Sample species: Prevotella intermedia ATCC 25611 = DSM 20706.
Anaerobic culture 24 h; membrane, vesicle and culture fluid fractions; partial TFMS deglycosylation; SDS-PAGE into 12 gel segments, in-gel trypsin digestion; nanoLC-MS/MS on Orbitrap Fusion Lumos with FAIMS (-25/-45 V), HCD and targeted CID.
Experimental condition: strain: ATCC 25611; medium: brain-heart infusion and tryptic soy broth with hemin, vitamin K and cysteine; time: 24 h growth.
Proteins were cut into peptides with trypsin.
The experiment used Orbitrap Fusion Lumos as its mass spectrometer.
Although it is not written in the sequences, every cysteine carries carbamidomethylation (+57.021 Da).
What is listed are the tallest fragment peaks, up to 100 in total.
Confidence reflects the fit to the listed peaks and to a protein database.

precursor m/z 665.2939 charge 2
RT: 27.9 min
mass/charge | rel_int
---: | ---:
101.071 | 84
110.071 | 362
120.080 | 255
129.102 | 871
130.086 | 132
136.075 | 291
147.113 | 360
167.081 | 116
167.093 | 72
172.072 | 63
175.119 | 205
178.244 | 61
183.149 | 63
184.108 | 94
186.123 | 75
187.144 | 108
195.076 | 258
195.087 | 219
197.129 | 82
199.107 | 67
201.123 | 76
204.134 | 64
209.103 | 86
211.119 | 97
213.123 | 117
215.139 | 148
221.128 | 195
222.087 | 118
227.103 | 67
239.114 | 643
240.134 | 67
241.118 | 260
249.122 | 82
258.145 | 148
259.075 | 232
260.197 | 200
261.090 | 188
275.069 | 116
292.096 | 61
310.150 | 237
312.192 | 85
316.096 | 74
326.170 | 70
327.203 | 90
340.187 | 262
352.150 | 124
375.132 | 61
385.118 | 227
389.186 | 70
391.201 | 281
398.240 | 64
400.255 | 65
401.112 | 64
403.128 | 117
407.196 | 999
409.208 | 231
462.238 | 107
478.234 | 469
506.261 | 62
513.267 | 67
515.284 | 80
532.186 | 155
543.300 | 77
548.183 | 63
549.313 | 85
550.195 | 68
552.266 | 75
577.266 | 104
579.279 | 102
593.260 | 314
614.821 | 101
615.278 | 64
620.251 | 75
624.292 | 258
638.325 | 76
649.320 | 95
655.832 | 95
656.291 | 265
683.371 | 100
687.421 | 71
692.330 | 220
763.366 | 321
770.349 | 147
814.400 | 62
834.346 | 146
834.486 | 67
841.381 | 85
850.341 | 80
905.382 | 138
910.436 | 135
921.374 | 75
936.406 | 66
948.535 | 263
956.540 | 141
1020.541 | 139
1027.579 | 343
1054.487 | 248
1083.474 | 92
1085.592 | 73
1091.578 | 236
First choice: QM[Oxidation]GSFAVDAPM[Dioxidation]K [0.90]
Elemental formula: C55H88N14O20S2
Mass error: -0.6 ppm
Explained intensity: 35%
Backbone bonds with an ion: 8 of 11
Protein: Pyridoxal 5'-phosphate synthase subunit PdxT (pdxT, A0A0S3UJW0)
Position in protein: 114-125
Residues whose order the peaks leave open: Q1-M2, G3-S4, P10-M11
Fragment matches: 101.071 (a1) | 120.080 (immonium F) | 129.102 (y1-H2O) | 130.086 (y1-NH3) | 147.113 (y1) | 259.075 (b2-NH3) | 292.096 (internal M[Oxidation]GS) | 316.096 (b3-NH3) | 389.186 (y3-H2O) | 403.128 (b4-NH3) | 407.196 (y3) | 478.234 (y4) | 550.195 (b5-NH3) | 593.260 (y5) | 620.251 (b6-H2O) | 656.291 (parent-H2O^2+) | 692.330 (y6) | 763.366 (y7) | 834.346 (b8-H2O) | 905.382 (b9-H2O) | 910.436 (y8) | 1054.487 (y10)